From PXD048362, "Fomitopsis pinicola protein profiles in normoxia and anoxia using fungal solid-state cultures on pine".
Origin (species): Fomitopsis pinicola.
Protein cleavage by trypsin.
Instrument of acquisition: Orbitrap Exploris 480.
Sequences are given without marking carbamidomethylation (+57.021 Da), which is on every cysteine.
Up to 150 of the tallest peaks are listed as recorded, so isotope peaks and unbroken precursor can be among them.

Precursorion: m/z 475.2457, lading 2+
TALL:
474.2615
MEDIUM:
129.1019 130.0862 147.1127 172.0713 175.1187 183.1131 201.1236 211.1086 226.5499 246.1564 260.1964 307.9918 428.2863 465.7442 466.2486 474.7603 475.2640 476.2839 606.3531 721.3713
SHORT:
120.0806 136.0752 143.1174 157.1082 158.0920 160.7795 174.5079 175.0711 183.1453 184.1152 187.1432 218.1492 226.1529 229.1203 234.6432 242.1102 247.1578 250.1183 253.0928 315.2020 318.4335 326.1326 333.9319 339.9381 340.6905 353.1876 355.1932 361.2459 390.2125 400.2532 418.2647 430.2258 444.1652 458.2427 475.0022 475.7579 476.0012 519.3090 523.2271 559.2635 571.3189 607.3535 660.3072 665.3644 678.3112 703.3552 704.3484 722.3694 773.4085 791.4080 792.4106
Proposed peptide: EVDSTGTLK (prob. 0.99)
Modified residues: none; Theoretical neutral mass: 948.4764 Da; Precursor mass error: +0.5 ppm; Bond coverage: 7 of 8; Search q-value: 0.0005; Stretches of unproven order: E1-V2
Explained peaks: y1-H2O (129.1019), y1-NH3 (130.0862), y1 (147.1127), a2 (201.1236), b2-H2O (211.1086), b2 (229.1203), y2 (260.1964), b3-H2O (326.1326), y3 (361.2459), y4-H2O (400.2532), y4 (418.2647), prec-H2O(2+) (466.2486), y5 (519.3090), y6 (606.3531), y6 13C (607.3535), y7-H2O (703.3552), y7-NH3 (704.3484), y7 (721.3713), y7 13C (722.3694)